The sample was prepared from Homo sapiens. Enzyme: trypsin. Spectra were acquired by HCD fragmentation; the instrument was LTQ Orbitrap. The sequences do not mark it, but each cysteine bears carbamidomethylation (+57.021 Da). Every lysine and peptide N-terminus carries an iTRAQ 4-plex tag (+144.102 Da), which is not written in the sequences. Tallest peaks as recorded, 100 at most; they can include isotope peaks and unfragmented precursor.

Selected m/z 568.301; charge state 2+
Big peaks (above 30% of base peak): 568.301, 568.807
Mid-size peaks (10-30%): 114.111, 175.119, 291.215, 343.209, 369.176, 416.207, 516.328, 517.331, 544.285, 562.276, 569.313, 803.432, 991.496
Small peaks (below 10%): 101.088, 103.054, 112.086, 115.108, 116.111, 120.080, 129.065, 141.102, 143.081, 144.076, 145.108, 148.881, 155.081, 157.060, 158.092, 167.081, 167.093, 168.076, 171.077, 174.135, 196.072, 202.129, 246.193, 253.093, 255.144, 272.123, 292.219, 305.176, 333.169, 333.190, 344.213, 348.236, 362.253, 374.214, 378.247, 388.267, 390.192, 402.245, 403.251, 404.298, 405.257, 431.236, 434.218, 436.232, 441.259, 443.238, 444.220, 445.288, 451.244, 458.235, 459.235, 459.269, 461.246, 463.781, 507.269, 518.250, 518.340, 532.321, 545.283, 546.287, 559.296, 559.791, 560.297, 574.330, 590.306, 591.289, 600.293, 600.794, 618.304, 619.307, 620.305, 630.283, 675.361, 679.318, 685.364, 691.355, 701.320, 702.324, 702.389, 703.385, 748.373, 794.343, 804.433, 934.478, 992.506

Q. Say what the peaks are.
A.
m/z 175.119: y1
m/z 333.190: y3
m/z 461.246: y4
m/z 574.330: y5
m/z 702.389: y6
m/z 934.478: y8
m/z 202.129: b1
m/z 333.169: b2
m/z 434.218: b3
m/z 562.276: b4
m/z 675.361: b5
m/z 158.092: y1-NH3
m/z 443.238: y4-H2O
m/z 444.220: y4-NH3
m/z 685.364: y6-NH3
m/z 416.207: b3-H2O
m/z 174.135: a1
m/z 305.176: a2
m/z 559.296: precursor-H2O++
m/z 559.791: precursor-NH3++
m/z 568.301: precursor++
m/z 112.086: Imm-R-NH3
m/z 145.108: tag ion
m/z 114.111: reporter ion
m/z 115.108: reporter ion
m/z 116.111: reporter ion
m/z 560.297: precursor-NH3++ iso1
m/z 568.807: precursor++ iso1
m/z 569.313: precursor++ iso2

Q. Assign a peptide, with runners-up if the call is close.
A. GMTQLQGTR, probability 99%

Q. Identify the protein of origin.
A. Collagen alpha-3(VI) chain (COL6A3, P12111), residues 2705 to 2713.

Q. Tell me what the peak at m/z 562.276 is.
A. The identity of the m/z 562.276 peak is b4: the first 4 residues (GMTQ), charge 1+.